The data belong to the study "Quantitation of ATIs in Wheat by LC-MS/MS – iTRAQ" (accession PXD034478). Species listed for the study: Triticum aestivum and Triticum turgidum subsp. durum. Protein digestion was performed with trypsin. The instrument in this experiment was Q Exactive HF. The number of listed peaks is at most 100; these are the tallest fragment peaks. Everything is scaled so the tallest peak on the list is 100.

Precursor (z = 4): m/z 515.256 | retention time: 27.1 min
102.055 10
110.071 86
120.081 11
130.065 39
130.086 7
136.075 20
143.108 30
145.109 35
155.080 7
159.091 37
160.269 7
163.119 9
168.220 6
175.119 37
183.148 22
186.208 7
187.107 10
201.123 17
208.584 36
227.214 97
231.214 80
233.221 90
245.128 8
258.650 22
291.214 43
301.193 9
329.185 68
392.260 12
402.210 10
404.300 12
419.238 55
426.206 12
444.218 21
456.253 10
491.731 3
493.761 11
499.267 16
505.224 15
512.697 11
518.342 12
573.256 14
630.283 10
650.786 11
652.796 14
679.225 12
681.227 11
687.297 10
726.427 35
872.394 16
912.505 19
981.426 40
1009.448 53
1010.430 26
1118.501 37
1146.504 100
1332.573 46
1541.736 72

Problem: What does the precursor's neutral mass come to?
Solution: That works out to 2056.995 Da: (m/z − 1.00728) × 4.

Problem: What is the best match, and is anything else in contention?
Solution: REASEGGQGHHWPLPPFR (near certain, 99%)

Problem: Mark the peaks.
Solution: imm(E) (102.06); imm(H) (110.07); imm(F) (120.08); imm(W) (159.09); y1 (175.12); y4(2+) (258.65); y3-NH3 (402.21); y3 (419.24); b4-H2O (426.21); b4 (444.22); y4-NH3 (499.27); b10(2+) (505.22); b5 (573.26); b6 (630.28); b7 (687.30); y6 (726.43); b9 (872.39); y7 (912.51); b10 (1009.45); a11 (1118.50); b11 (1146.50); b12 (1332.57)

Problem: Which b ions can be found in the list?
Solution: b4, b5, b6, b7, b9, b10, b11 and b12.

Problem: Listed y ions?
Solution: y1, y3, y4, y6 and y7.

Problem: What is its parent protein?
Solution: Cupin type-1 domain-containing protein (TRITD_4Bv1G004760, A0A9R0W6U3, Triticum turgidum), residues 348 to 365 (shared; other genes: 1).